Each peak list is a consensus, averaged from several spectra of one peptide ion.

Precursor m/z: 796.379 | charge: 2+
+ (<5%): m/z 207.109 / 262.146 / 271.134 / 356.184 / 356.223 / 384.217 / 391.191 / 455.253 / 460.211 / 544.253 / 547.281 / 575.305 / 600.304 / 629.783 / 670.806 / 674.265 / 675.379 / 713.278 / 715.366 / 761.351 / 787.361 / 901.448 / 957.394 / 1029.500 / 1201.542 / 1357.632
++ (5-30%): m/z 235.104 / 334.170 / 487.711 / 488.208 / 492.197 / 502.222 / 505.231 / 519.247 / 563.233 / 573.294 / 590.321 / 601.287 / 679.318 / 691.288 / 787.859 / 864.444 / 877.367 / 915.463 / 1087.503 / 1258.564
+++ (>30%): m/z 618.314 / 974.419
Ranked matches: {"AYVGNLPWQADDSR": "99%"}
Modified residues: none; Molecular formula: C70H102N20O23; Monoisotopic mass: 1590.7427 Da; Bonds covered: 10 of 13
Ion assignments: a_2 at 207.109, b_2 at 235.104, y_2 at 262.146, int. VGN at 271.134, b_3 at 334.170, int. VGNL at 384.217, b_4 at 391.191, y_8++ at 487.711, b_5-NH3 at 488.208, y_4 at 492.197, b_5 at 505.231, y_9++ at 544.253, y_5 at 563.233, a_6 at 590.321, b_6-H2O at 600.304, b_6 at 618.314, y_11++ at 629.783, y_12-NH3++ at 670.806, y_6-NH3 at 674.265, y_12++ at 679.318, y_6 at 691.288, int. PWQADD at 713.278, b_7 at 715.366, parent-H2O++ at 787.361, parent-NH3++ at 787.859, y_7 at 877.367, b_8 at 901.448, y_8-NH3 at 957.394, y_8 at 974.419, b_9 at 1029.500, y_9 at 1087.503, y_10 at 1201.542, y_11 at 1258.564, y_12 at 1357.632

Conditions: Biological source: Zea mays. Note that fragmentation was by CID.